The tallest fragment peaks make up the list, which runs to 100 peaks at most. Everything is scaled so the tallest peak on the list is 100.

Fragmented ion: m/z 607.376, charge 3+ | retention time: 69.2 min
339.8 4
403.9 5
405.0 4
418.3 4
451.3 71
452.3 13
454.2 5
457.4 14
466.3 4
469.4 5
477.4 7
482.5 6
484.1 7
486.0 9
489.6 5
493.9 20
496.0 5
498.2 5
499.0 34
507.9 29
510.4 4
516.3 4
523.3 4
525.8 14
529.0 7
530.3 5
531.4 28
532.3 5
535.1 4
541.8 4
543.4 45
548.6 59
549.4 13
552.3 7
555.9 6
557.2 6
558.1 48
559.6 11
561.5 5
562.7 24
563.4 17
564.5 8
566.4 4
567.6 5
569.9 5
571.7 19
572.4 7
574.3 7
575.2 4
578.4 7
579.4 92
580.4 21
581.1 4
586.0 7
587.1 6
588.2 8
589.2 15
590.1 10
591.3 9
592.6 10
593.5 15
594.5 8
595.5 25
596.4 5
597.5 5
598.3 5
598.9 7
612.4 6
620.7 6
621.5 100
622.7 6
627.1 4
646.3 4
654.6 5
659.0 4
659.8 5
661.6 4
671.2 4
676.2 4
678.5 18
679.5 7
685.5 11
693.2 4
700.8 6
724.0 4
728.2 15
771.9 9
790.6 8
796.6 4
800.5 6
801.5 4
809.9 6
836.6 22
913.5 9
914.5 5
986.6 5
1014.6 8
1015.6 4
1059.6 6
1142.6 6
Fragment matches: 451.3 y1 +K(+304.21); 579.4 y2 +Q; 678.5 y3 +V; 418.3 b1 +(+304.21)-L; 531.4 b2 +L; 685.5 b4 +PG; 800.5 b5 +D; 913.5 b6 +L; 457.4 b6^2; 1014.6 b7 +T; 507.9 b7^2; 1142.6 b8 +Q; 571.7 b8^2; 621.5 b9^2 +V; 559.6 y7-18^2; 499.0 b7-18^2; 452.3 y1 isotope; 532.3 b2 isotope; 580.4 y2 isotope; 679.5 y3 isotope; 801.5 b5 isotope; 914.5 b6 isotope; 1015.6 b7 isotope
Peptide matches:
- (+304.21)-LLPGDLTQVQK(+304.21) (very high)
Chemical formula: C70[13C]14H144N16[15N]4O23; Share of listed intensity explained: 43%; Backbone bonds with an ion: 9 of 10; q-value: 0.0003; Taxon: Homo sapiens; Residues whose order the peaks leave open: P3-G4

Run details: The biological source of the sample is Homo sapiens. The sample: material: retina (macular punch inferior to fovea); mixed in multiplex: post-mortem interval 12 h and 18 h, 7 donors; fraction: high pH fraction 32% acetonitrile. Digested with trypsin. Instrument: Orbitrap Eclipse, CID. Fragment m/z values are accurate only to about 0.5.